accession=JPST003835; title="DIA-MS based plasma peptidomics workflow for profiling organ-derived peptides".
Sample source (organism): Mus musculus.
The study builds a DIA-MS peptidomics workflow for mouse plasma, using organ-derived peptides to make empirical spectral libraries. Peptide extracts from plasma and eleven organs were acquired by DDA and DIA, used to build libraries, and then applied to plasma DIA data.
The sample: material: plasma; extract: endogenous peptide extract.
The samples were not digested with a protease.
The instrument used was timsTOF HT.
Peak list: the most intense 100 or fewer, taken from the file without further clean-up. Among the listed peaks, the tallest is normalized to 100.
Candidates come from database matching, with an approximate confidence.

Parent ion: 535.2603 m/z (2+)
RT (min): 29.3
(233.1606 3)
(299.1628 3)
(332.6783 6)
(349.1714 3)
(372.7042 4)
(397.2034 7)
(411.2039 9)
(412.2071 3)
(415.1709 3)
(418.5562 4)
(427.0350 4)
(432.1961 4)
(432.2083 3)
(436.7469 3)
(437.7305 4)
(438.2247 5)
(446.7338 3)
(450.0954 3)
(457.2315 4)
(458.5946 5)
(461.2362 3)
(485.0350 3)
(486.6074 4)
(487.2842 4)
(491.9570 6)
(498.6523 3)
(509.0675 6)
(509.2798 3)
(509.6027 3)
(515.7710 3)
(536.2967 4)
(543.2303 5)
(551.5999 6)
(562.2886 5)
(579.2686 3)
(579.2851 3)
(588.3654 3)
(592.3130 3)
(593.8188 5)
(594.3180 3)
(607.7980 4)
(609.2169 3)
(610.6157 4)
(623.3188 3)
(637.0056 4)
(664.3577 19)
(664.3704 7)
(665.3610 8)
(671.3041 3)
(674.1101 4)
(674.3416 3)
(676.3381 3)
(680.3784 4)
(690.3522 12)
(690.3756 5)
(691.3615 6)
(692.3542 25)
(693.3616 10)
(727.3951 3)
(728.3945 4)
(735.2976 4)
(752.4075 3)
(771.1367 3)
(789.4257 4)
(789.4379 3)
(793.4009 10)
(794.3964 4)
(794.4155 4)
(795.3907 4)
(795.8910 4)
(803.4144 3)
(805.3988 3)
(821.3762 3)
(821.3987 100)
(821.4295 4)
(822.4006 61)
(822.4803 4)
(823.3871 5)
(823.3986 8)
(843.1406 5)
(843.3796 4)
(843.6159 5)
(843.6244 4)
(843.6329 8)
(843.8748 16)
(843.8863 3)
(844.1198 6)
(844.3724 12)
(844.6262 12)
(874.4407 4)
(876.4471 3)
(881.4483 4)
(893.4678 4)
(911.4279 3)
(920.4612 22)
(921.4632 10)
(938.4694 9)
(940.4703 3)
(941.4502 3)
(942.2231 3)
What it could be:
1. MGSRFIEVM: 0.99
Precursor error: -3.3 ppm
Matched intensity: 47%
Cleavages seen: 8 of 8
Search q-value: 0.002
Stretches of unproven order: none
Explained peaks: 411.2039 -> b7++; 415.1709 -> b4-NH3; 432.2083 -> b4; 461.2362 -> y8-NH3++; 579.2686 -> b5; 664.3577 -> a6; 665.3610 -> a6 isotope; 674.3416 -> b6-H2O; 692.3542 -> b6; 693.3616 -> b6 isotope; 793.4009 -> a7; 794.4155 -> y6; 821.3987 -> b7; 822.4006 -> b7 isotope; 823.3986 -> b7 2nd isotope; 881.4483 -> y7; 920.4612 -> b8; 921.4632 -> b8 isotope; 938.4694 -> y8